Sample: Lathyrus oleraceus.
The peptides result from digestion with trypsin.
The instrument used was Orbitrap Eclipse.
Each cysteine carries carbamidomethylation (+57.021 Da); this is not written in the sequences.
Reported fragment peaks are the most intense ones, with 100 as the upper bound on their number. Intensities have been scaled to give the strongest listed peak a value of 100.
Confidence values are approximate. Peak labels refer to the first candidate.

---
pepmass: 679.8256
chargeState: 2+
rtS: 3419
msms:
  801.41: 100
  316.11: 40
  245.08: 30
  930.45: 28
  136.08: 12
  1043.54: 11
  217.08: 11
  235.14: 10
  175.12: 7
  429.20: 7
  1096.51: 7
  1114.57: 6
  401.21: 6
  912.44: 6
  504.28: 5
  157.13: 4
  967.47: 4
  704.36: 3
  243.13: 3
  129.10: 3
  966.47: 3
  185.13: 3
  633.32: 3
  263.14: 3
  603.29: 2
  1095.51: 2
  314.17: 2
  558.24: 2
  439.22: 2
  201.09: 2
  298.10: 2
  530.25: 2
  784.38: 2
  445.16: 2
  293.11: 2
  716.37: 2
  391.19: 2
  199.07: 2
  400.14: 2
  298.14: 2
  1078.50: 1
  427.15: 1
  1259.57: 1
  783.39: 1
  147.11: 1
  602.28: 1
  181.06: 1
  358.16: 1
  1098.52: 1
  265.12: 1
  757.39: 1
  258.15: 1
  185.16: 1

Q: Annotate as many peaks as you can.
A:
m/z 157.13: AL-CO internal
m/z 175.12: y1
m/z 185.13: AL internal
m/z 201.09: EA internal
m/z 217.08: a2
m/z 243.13: LE internal
m/z 245.08: b2
m/z 298.10: b3-H2O
m/z 298.14: EPA internal
m/z 314.17: EAL internal
m/z 316.11: b3
m/z 391.19: y3
m/z 401.21: y7 2+
m/z 429.20: b4
m/z 504.28: y4
m/z 530.25: a5
m/z 558.24: b5
m/z 633.32: y5
m/z 704.36: y6
m/z 784.38: y7-NH3
m/z 801.41: y7
m/z 912.44: y8-H2O
m/z 930.45: y8
m/z 1043.54: y9
m/z 1114.57: y10

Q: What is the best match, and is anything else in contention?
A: DEALEPAELTDR (99%)

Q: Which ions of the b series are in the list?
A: b2, b3, b4 and b5.

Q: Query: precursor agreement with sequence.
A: The expected m/z is 679.8253, making the error +0.4 ppm.